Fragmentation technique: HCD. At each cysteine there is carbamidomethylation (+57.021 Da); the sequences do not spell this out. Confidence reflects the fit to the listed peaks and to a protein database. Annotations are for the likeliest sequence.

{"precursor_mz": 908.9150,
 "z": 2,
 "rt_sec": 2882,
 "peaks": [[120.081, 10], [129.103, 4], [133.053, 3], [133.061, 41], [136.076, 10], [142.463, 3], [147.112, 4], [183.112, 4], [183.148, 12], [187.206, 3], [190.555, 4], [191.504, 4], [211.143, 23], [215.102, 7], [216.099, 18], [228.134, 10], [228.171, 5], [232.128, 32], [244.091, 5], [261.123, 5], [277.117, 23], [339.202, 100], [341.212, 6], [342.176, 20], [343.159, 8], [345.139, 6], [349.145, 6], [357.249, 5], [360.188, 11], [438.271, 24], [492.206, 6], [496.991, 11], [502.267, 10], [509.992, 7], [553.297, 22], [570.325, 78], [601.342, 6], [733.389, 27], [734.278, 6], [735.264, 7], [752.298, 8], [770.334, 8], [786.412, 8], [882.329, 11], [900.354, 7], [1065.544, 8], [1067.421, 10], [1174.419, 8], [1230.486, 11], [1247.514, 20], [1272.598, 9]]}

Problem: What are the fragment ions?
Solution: {"133.06": "y1 +N", "232.13": "y2 +V", "360.19": "y3 +Q", "570.33": "y5 +PL", "733.39": "y6 +Y", "1065.54": "y9 +FGQ", "277.12": "b2 +FE", "492.21": "b4 +NT", "752.30": "b6 +EM", "1247.51": "b10", "215.10": "y2-NH3", "342.18": "y3-H2O", "343.16": "y3-NH3", "553.30": "y5-NH3", "734.28": "b6-H2O", "735.26": "b6-NH3", "882.33": "b7-NH3", "1067.42": "b9-NH3", "1230.49": "b10-NH3", "183.15": "internal PL-CO", "211.14": "internal PL", "216.10": "internal NT", "228.13": "internal QV", "244.09": "internal EN", "261.12": "internal YP", "339.20": "internal PLQ", "345.14": "internal ENT", "438.27": "internal PLQV", "502.27": "internal QYPL", "120.08": "imm(F)", "136.08": "imm(Y)"}

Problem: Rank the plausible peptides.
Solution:
* FENTEMFGQYPLQVN: very strong